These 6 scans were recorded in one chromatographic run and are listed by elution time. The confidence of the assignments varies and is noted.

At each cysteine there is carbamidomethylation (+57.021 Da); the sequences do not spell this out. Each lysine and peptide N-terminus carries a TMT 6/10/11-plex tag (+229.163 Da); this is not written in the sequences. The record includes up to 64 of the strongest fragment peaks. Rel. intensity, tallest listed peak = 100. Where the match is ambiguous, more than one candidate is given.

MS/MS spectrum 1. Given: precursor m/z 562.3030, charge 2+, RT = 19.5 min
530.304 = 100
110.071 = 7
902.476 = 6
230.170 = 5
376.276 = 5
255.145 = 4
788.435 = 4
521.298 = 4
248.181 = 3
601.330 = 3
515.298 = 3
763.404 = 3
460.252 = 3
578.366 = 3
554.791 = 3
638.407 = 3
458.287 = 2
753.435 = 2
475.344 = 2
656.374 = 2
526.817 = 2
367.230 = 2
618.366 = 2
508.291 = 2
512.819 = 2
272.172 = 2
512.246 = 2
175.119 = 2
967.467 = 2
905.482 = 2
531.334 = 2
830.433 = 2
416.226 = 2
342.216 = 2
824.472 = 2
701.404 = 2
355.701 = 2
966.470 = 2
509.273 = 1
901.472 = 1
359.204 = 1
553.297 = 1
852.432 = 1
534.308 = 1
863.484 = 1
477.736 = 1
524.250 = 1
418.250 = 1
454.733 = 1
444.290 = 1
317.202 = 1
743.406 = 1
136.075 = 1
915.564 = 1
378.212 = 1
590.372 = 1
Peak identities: 175.119 (y1+), 230.170 (cleaved tag), 255.145 (y2-NH3+), 272.172 (y2+), 317.202 (b1+), 359.204 (y3+), 418.250 (b2+), 530.304 (prec-CH4SO++), 531.334 (b3+), 553.297 (prec-H2O++), 590.372 (a4+), 618.366 (b4+), 701.404 (b5-CH4SO+), 743.406 (y7-CH4SO+), 788.435 (b6-CH4SO+), 852.432 (b6+)
Putative IDs:
1. STLSM(ox)SPR | 0.90
Modified residues: oxidation on M5; Observed mass: 1122.591 Da; Order taken from the database: none

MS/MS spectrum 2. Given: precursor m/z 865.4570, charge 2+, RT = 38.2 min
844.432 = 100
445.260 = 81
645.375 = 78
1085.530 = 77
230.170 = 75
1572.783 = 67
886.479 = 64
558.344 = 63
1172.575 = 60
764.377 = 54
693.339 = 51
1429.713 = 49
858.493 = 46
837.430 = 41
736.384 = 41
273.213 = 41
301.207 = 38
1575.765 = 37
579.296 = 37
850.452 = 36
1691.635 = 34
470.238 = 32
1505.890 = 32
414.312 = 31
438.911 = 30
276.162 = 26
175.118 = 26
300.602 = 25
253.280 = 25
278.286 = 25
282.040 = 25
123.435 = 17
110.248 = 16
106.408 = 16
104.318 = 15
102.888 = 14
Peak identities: 175.118 (y1+), 230.170 (cleaved tag), 273.213 (a1+), 301.207 (b1+), 445.260 (b3+), 470.238 (y4-NH3+), 558.344 (b4+), 645.375 (b5+), 844.432 (y7+), 886.479 (b8+), 1085.530 (y10+), 1172.575 (y11+), 1429.713 (y14+)
Putative IDs:
1. AGSISPGSPPYPQSR | 0.90
Modified residues: only the fixed ones; Observed mass: 1728.899 Da; Order taken from the database: G2-S3, P6-S8, P9-S14

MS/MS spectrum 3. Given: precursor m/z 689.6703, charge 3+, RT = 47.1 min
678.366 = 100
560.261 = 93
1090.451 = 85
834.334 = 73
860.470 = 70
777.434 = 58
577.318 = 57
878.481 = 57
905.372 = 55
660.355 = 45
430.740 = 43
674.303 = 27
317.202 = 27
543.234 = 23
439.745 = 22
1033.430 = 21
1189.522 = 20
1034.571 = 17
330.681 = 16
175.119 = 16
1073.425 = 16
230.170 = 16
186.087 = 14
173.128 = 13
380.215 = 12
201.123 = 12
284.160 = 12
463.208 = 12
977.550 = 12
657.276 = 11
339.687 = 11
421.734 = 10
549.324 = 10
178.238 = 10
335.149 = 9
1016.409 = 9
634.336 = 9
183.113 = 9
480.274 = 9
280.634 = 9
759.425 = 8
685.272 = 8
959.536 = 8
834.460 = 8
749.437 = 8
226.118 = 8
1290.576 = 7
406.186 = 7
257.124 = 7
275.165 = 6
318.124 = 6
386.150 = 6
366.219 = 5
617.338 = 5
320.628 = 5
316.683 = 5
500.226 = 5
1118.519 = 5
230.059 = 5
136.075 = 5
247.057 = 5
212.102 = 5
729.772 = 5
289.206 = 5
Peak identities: 136.075 (imm Y), 173.128 (internal-TV-CO), 175.119 (y1+), 183.113 (internal-TV-H2O), 186.087 (internal-GQ), 201.123 (internal-TV), 212.102 (internal-NP), 226.118 (internal-PGA), 230.170 (cleaved tag), 257.124 (internal-GQA), 280.634 (y5++), 289.206 (a1+), 317.202 (b1+), 318.124 (y2-NH3+), 335.149 (y2+), 386.150 (internal-PGAC), 406.186 (y3+), 463.208 (y4+), 543.234 (y5-NH3+), 549.324 (a3+), 560.261 (y5+), 577.318 (b3+), 657.276 (y6-NH3+), 660.355 (b4-H2O+), 674.303 (y6+), 678.366 (b4+), 749.437 (a5+), 759.425 (b5-H2O+), 777.434 (b5+), 834.334 (y7+), 860.470 (b6-H2O+), 878.481 (b6+), 905.372 (y8+), 959.536 (b7-H2O+), 977.550 (b7+), 1016.409 (y9-NH3+), 1033.430 (y9+), 1034.571 (b8+), 1073.425 (y10-NH3+), 1090.451 (y10+), 1189.522 (y11+), 1290.576 (y12+)
Putative IDs:
1. SPYTVTVGQACNPGACR | 0.99
Modified residues: only the fixed ones; Observed mass: 2065.989 Da; Order taken from the database: P2-Y3

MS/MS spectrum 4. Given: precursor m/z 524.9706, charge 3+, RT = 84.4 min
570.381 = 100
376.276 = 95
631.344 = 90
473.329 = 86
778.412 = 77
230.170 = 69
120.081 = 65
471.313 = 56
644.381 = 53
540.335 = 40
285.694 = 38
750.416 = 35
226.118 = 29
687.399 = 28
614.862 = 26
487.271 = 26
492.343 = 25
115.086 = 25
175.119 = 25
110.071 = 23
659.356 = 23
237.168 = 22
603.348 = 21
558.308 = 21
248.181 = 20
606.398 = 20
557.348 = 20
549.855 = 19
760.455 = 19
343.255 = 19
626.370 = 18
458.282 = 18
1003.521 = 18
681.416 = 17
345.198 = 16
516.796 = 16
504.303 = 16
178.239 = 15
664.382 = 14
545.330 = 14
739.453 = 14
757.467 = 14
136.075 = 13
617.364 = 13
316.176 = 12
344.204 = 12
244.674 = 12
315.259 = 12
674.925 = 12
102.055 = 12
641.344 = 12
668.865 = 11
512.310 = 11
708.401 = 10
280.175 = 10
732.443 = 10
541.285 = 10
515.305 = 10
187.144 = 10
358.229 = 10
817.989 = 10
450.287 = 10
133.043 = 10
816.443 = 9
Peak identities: 120.081 (imm F), 133.043 (imm C(cam)), 226.118 (internal-PQ), 230.170 (cleaved tag), 237.168 (y2++), 285.694 (y3++), 315.259 (a1+), 343.255 (b1+), 376.276 (y1+), 471.313 (b2+), 473.329 (y2+), 570.381 (y3+), 603.348 (a3+), 631.344 (b3+), 681.416 (y4-NH3+), 750.416 (a4+), 778.412 (b4+), 1003.521 (b6+)
Putative IDs:
1. LQCFPQPPK | 0.99
Modified residues: only the fixed ones; Observed mass: 1571.890 Da; Order taken from the database: P5-Q6

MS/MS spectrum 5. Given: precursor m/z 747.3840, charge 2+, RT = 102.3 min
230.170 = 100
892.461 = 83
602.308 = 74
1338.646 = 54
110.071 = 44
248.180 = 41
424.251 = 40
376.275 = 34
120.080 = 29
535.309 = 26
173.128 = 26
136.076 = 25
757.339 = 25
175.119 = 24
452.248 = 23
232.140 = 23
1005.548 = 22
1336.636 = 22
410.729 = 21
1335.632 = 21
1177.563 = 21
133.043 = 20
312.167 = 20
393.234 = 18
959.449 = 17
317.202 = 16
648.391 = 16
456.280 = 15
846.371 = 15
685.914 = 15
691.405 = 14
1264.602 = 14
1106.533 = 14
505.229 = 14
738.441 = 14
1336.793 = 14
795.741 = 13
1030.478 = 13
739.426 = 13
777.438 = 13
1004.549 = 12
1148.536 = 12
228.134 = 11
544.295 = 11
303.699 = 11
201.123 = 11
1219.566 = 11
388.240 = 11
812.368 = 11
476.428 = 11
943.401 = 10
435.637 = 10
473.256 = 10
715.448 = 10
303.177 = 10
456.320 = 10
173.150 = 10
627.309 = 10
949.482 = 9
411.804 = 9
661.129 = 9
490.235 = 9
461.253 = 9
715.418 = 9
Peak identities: 120.080 (imm F), 133.043 (imm C(cam)), 175.119 (y1+), 230.170 (cleaved tag), 312.167 (y3-NH3+), 317.202 (b1+), 388.240 (b2+), 505.229 (internal-FIED), 535.309 (b3+), 602.308 (y5+), 648.391 (b4+), 777.438 (b5+), 846.371 (y7+), 892.461 (b6+), 959.449 (y8+), 1005.548 (b7+), 1106.533 (y9+), 1177.563 (y10+)
Putative IDs:
1. SAFIEDLCGPR | 0.99
Modified residues: only the fixed ones; Observed mass: 1492.753 Da; Order taken from the database: C8-P10

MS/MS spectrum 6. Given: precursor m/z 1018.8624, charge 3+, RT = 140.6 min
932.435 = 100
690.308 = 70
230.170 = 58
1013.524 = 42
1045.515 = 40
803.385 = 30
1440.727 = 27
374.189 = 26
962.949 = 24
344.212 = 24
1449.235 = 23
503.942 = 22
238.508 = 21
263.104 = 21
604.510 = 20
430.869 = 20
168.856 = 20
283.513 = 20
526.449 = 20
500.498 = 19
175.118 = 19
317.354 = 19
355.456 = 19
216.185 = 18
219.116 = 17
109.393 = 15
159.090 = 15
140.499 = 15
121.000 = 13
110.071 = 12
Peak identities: 175.118 (y1+), 230.170 (cleaved tag), 690.308 (b4+), 803.385 (b5+), 932.435 (b6+), 1045.515 (b7+), 1440.727 (b21++)
Putative IDs:
1. GQCDLELINVCNENSLFKSLSR | 0.60
Observed mass: 3053.565 Da

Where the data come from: Organism(s): Felis catus. Conditions of this sample: material: kidney medulla. The enzyme used for digestion was trypsin. Acquisition instrument: Orbitrap Fusion Lumos.